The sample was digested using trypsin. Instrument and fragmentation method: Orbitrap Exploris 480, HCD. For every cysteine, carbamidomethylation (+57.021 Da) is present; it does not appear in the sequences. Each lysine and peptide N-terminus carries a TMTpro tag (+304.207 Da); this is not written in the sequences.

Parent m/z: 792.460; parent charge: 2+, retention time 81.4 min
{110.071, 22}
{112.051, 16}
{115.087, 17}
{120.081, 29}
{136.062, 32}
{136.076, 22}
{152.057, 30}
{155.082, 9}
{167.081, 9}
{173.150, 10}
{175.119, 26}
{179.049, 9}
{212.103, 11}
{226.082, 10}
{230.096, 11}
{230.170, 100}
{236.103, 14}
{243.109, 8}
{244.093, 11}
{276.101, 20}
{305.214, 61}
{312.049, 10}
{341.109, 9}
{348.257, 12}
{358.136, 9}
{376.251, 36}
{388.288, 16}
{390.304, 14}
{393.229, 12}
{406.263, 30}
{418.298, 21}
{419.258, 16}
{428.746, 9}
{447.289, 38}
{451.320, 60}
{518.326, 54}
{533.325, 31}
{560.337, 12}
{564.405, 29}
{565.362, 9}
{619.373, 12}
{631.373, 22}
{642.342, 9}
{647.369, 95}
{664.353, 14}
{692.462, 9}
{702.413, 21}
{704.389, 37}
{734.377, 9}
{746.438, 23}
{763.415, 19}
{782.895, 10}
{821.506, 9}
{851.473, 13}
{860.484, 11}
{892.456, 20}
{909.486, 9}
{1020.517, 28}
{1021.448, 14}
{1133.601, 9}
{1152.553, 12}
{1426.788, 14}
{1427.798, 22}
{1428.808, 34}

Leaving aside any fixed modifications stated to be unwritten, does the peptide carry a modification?
Nope.

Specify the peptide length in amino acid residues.
A total of 8 residues.

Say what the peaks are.
451.32 y1
564.41 y2
692.46 y3
821.51 y4
418.30 b1
533.33 b2
763.42 b4
892.46 b5
1020.52 b6
1133.60 b7
390.30 a1
305.21 tag ion

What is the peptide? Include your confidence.
LDTEEQLK
Est. probability: 99%

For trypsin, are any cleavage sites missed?
Missed sites: 0.